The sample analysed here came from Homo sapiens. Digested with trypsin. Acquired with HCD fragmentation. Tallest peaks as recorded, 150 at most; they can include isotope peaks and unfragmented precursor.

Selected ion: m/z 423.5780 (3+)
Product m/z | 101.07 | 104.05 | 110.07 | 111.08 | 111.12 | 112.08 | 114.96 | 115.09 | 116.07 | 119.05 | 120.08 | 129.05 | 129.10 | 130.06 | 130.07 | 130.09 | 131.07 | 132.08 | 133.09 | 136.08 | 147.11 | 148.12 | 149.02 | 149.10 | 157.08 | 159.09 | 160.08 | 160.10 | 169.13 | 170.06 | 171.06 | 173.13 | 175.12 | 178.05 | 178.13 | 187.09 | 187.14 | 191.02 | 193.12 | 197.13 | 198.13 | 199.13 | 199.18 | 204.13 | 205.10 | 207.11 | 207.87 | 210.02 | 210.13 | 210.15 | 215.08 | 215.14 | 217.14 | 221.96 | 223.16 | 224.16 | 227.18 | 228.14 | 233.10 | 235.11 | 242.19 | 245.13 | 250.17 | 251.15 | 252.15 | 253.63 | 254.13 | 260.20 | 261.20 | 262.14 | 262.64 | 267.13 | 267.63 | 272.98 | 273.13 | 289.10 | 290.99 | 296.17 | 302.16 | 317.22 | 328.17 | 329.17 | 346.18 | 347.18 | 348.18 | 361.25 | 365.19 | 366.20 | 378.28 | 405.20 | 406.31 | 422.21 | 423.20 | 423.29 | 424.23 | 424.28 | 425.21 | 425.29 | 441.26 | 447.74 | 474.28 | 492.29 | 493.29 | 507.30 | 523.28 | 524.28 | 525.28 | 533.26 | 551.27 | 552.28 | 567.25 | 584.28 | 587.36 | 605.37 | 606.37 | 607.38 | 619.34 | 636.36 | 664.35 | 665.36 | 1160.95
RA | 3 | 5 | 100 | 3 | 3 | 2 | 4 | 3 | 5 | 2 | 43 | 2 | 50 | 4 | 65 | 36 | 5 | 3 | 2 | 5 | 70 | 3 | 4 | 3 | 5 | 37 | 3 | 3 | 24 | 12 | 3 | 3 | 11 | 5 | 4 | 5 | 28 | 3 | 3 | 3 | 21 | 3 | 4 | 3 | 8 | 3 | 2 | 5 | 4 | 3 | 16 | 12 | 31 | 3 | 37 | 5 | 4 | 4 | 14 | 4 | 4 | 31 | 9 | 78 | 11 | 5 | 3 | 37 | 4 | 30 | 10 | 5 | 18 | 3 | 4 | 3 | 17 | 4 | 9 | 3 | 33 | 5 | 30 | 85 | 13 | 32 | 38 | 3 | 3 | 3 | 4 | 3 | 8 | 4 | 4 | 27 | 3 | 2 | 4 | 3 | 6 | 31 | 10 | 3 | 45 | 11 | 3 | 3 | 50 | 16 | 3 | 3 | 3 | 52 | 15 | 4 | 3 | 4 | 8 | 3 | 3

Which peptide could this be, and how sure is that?
HLNWIIMTIK 99%

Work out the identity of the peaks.
y1 = 147.11; y2 = 260.20; y3 = 361.25; y4 = 492.29; y5 = 605.37; b2 = 251.15; b3 = 365.19; b4 = 551.27; b5 = 664.35; y1-H2O = 129.10; y1-NH3 = 130.09; y2-H2O = 242.19; y4-H2O = 474.28; y5-H2O = 587.36; b3-H2O = 347.18; b4-H2O = 533.26; b4-H2O^2+ = 267.13; b4-NH3^2+ = 267.63; a2 = 223.16; a4 = 523.28; internal TI-CO = 187.14; internal TI-H2O = 197.13; internal II-CO = 199.18; internal MT-CO = 205.10; internal MT-H2O = 215.08; internal TI = 215.14; internal IM-CO = 217.14; internal II = 227.18; internal LN = 228.14; internal MT = 233.10; internal IM = 245.13; internal IMT-H2O = 328.17; internal IMT = 346.18; imm. M = 104.05; imm. H = 110.07; imm. W = 159.09; imm. H isotope = 111.08; y1 isotope = 148.12; imm. W isotope = 160.10; a2 isotope = 224.16; b2 isotope = 252.15; y2 isotope = 261.20; internal IMT-H2O isotope = 329.17; b3-H2O isotope = 348.18; b3 isotope = 366.20; y4 isotope = 493.29; a4 isotope = 524.28; b4 isotope = 552.28; y5 isotope = 606.37; y5 2nd isotope = 607.38

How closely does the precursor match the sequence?
The error is +0.8 ppm, given a calculated m/z of 423.5776.